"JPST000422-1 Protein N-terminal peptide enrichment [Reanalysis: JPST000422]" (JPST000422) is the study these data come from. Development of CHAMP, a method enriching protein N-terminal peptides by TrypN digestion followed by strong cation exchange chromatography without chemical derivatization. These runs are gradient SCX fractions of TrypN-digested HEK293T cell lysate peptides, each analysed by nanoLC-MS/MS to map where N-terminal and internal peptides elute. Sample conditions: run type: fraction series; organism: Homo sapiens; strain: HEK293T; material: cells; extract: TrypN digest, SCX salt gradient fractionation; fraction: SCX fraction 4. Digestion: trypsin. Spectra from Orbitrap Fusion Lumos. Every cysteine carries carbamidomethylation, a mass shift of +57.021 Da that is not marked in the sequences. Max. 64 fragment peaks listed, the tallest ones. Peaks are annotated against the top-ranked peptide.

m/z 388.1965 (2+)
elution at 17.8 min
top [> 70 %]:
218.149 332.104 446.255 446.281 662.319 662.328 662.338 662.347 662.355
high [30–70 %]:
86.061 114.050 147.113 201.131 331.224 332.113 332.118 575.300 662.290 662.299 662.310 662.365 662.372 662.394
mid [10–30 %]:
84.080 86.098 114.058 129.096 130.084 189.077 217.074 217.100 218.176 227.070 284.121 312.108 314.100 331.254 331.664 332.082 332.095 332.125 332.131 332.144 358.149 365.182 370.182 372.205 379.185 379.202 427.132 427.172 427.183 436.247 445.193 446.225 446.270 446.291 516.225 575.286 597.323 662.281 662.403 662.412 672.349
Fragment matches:
147.113 → y(1) +K
218.149 → y(2) +A
331.224 → y(3) +I
446.255 → y(4) +D
575.300 → y(5) +E
662.338 → y(6) +S
331.664 → y(6)²⁺
114.058 → b(1) +(ac)-A
130.084 → y(1)-NH3
201.131 → y(2)-NH3
312.108 → b(3)-H2O
427.132 → b(4)-H2O
86.061 → a(1)
379.185 → precursor-H2O²⁺
314.100 → internal-SED-H2O
332.104 → internal-SED
445.193 → internal-SEDI
84.080 → Imm-K-NH3
86.098 → Imm-L/I
Interpretation: (ac)-ASEDIAK (confidence 65%); alternatively (ac)-ASEDLAK (confidence 30%)
The I/L forms fit the peaks equally well.